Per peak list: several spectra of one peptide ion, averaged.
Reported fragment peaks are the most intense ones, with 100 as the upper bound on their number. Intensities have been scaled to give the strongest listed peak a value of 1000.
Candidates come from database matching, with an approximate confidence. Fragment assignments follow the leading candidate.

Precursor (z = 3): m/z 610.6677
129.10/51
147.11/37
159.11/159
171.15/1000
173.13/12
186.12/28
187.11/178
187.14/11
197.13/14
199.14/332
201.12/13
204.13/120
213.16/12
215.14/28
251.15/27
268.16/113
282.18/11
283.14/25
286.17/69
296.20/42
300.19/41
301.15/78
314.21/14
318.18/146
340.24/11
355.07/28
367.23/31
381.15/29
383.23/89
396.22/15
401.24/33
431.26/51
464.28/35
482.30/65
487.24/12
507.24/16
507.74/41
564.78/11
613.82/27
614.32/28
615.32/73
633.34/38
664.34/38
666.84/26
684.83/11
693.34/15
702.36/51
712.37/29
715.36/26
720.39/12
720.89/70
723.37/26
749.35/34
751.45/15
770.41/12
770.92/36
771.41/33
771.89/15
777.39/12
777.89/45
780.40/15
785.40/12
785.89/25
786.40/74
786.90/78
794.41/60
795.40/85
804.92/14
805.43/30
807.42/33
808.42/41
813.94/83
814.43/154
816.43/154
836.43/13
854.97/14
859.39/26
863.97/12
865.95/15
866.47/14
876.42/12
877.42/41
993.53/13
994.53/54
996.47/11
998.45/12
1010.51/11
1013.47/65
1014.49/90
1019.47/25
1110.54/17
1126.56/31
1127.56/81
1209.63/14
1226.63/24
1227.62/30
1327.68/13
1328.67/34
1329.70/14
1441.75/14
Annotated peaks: {"129.10": "y1-H2O", "147.11": "y1", "171.15": "a2", "173.13": "int(TV-CO)", "186.12": "y2-H2O", "187.11": "y2-NH3", "187.14": "int(LT-CO)", "197.13": "int(LT-H2O)", "199.14": "b2", "201.12": "int(TV)", "204.13": "y2", "213.16": "int(VL)", "215.14": "int(LT)", "251.15": "int(LH)", "296.20": "int(VLT-H2O)", "301.15": "y3-NH3", "314.21": "int(VLT)", "318.18": "y3", "381.15": "int(HQD)", "431.26": "y4", "804.92": "b14-H2O^2+", "807.42": "y14-H2O^2+", "813.94": "b14^2+", "814.43": "b14^2+ isotope", "816.43": "y14^2+", "865.95": "y15^2+", "866.47": "y15^2+ isotope", "1209.63": "y10"}
Best match: VVSVLTVLHQDWLNGK and a sodium ion in place of a proton (+21.982 Da), position not fixed by the fragments
Estimated probability: 99%
Competing matches: nothing close

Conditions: The experiment used HCD for fragmentation.